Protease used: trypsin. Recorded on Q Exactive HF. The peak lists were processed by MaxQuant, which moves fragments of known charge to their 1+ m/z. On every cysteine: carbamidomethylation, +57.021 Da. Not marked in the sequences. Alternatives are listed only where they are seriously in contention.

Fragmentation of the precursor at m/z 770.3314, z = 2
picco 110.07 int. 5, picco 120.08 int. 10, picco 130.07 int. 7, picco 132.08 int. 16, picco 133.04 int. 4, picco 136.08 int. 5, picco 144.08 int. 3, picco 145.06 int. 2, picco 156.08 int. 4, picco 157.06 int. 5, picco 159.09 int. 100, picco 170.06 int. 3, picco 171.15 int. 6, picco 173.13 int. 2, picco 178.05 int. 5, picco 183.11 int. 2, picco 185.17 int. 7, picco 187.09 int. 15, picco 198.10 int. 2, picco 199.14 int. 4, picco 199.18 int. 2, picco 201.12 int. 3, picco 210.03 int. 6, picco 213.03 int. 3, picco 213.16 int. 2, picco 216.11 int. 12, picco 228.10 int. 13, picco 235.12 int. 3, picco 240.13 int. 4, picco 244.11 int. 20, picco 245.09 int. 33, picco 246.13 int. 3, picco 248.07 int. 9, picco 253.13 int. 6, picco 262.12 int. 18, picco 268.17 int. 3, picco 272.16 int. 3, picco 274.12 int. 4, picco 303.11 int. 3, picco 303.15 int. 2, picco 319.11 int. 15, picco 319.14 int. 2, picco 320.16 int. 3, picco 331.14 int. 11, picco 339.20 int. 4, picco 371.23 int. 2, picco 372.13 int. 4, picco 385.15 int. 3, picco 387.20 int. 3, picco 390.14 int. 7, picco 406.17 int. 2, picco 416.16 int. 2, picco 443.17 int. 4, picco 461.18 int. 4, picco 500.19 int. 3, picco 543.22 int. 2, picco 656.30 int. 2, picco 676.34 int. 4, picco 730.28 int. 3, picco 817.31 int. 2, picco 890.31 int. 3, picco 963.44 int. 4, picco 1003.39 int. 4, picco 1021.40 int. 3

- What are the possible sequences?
  SCAAAGTECLISGWG
Reliability: firm

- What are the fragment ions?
  - 133.04: imm(C(cam))
- 159.09: imm(W)
- 244.11: y(2)-18
- 248.07: b(2)
- 262.12: y(2)
- 303.11: int. CAA
- 319.11: b(3)
- 319.14: y(3)
- 331.14: int. SGW
- 371.23: int. LISG
- 372.13: b(4)-18
- 387.20: int. CLI
- 390.14: b(4)
- 406.17: y(4)
- 443.17: b(5)-18
- 461.18: b(5)
- 500.19: b(6)-18
- 730.28: b(8)-18
- 890.31: b(9)-18
- 1021.40: b(10)

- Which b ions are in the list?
  b2, b3, b4, b5 and b10.

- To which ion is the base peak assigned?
  m/z 159.09: imm(W), the immonium ion of tryptophan.

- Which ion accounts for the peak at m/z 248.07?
  m/z 248.07 = b(2); the first 2 residues (SC), charge 1+.

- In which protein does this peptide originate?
  Trypsin (P00761, Sus scrofa), residues 116 to 130.